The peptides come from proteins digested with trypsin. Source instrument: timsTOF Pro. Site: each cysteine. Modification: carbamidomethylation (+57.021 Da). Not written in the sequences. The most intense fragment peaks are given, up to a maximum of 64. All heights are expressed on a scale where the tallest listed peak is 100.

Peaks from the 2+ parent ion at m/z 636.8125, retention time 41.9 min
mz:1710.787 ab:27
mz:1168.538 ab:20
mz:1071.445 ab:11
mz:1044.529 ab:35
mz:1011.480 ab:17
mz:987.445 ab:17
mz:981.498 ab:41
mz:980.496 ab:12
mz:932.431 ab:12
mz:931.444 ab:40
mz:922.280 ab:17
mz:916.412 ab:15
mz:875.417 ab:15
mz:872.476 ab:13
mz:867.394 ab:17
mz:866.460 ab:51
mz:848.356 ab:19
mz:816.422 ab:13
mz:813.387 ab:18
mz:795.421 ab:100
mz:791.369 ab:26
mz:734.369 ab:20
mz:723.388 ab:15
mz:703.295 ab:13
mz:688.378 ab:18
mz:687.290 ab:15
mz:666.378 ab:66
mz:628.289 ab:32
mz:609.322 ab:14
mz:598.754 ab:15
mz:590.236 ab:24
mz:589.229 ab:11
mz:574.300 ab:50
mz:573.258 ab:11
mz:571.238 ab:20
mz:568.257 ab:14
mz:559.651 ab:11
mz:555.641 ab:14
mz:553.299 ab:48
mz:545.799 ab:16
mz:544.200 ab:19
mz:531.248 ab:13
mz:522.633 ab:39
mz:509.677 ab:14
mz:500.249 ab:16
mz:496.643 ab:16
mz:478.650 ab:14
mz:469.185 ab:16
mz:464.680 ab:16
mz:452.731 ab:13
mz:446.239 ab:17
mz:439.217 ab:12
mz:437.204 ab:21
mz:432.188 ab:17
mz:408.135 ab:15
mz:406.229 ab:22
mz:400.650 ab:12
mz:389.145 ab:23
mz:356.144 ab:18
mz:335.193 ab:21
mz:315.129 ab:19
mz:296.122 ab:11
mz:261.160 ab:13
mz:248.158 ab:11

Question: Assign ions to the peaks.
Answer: [(248.158, "y(2) +TK"), (335.193, "y(3) +S"), (406.229, "y(4) +A"), (553.299, "y(5) +F"), (666.378, "y(6) +L"), (795.421, "y(7) +E"), (866.460, "y(8) +A"), (980.496, "y(9) +N"), (867.394, "b(7)"), (389.145, "b(3)-H2O"), (589.229, "b(5)-H2O"), (703.295, "b(6)-NH3"), (628.289, "parent-NH3++"), (315.129, "int NAE")]

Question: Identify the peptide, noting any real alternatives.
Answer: EYNAELFASTK
Confidence: secure, 99%